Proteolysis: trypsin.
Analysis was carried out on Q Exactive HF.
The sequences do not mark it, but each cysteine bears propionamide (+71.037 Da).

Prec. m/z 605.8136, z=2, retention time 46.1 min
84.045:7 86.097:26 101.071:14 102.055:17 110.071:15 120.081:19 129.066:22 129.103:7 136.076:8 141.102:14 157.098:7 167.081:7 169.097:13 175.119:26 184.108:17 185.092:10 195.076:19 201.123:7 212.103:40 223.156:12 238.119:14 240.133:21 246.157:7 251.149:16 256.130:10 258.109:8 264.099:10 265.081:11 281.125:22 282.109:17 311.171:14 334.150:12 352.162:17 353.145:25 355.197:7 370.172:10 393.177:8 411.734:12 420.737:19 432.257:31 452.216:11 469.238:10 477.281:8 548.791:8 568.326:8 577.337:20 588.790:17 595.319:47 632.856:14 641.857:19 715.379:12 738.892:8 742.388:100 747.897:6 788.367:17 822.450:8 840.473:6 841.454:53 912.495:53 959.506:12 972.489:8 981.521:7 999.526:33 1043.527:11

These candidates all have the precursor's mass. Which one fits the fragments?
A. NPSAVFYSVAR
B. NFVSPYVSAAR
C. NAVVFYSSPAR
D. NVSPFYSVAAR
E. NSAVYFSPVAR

A

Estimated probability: 99%
Peak labels:
y6+ 742.388
y7+ 841.454
y8+ 912.495
y5+ 595.319
b2+ 212.103
y9+ 999.526
y4+ 432.257
y1+ 175.119
b4-NH3+ 353.145
b3-H2O+ 281.125
b2-NH3+ 195.076
F immonium 120.081
b3-NH3+ 282.109
b4-H2O+ 352.162
a2+ 184.108
int(PSA-H2O) 238.119
b5-NH3+ 452.216
b4+ 370.172
int(PS) 185.092
b5+ 469.238
int(PSA) 256.130
Y immonium 136.076
y10++ 548.791
int(PS-H2O) 167.081
y2+ 246.157
int(PSAV) 355.197
int(PS-CO) 157.098
y9-H2O+ 981.521